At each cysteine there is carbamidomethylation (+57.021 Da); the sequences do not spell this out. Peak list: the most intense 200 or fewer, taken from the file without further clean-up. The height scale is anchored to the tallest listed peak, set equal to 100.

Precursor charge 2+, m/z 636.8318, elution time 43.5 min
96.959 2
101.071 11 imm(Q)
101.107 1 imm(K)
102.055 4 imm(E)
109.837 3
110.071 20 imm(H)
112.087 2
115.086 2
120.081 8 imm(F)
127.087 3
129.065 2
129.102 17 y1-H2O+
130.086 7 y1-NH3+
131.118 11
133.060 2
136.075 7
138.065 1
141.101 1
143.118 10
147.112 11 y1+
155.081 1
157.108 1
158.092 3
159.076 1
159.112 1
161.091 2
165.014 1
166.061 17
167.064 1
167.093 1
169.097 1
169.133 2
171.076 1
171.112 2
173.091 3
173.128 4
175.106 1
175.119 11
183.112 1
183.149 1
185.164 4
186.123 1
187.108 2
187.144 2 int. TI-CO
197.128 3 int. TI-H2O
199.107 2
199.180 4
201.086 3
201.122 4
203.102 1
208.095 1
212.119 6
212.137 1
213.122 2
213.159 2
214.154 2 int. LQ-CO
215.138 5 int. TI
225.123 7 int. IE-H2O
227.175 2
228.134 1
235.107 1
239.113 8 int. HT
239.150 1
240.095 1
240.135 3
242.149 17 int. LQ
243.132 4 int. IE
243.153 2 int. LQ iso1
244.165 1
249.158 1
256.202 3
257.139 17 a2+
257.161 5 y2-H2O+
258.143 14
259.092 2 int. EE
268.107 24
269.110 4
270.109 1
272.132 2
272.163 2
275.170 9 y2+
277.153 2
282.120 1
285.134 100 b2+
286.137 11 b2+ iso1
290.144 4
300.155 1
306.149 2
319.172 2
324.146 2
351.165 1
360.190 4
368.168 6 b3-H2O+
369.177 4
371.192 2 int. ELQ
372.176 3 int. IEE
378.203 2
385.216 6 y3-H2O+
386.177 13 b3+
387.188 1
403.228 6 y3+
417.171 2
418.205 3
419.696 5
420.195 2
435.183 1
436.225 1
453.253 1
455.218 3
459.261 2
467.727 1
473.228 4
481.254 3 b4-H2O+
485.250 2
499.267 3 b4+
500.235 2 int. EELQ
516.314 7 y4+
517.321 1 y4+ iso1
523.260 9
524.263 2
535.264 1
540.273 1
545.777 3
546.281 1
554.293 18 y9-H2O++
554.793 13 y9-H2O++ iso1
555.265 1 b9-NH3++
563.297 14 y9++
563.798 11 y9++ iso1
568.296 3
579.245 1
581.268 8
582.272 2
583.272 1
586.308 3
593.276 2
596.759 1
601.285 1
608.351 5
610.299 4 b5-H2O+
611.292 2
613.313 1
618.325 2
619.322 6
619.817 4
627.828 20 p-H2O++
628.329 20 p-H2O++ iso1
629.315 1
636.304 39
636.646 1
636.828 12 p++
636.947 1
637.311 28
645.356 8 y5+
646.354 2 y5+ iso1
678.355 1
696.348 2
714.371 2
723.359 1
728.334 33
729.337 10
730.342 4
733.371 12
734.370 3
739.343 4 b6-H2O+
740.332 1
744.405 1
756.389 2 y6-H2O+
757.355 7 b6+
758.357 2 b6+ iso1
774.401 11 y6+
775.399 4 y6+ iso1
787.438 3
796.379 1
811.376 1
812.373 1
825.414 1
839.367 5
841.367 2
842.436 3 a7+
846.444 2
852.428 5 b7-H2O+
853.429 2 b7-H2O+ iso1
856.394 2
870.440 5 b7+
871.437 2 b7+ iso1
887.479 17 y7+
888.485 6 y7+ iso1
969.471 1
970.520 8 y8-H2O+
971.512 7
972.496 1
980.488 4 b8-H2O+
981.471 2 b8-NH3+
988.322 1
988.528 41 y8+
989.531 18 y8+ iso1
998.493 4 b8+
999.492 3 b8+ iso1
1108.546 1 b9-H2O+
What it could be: {"FHTIEELQQK": "99%"}
Modified residues: none | Molecular formula: C57H89N15O18 | Calculated mass: 1271.6510 Da | Precursor error: -1.5 ppm | Explained intensity: 56% | Bond coverage: 9 of 9 | Protein: Keratin, type I cuticular Ha8 (KRT38, O76015) | Protein's organism: Homo sapiens | Neutral mass: 1271.649 Da | Peptide ends: one end was not made by the enzyme | Order taken from the database: none

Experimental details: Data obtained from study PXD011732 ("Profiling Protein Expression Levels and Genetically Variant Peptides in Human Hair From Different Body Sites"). The sample comes from Homo sapiens. Peptides were produced with trypsin as the protease. Spectra from Q Exactive, fragmentation method HCD.